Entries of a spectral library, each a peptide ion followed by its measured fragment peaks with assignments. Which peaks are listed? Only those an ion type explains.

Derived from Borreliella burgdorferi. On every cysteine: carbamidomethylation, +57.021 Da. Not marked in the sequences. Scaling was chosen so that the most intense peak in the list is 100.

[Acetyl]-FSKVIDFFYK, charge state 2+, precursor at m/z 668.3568
1. 732.401 17% (b6)
2. 617.374 13% (b5)
3. 604.309 11% (y4)
4. 586.773 21% (b9-NH3++)
5. 504.289 17% (b4)
6. 376.194 6% (internal IDF)
7. 277.118 7% (b2)
8. 249.123 11% (a2)
9. 147.113 12% (y1)
10. 136.076 16% (imm. Y)
11. 130.086 7% (y1-NH3)
12. 129.102 100% (y1-H2O)
13. 120.081 45% (imm. F)
Conf.: 99%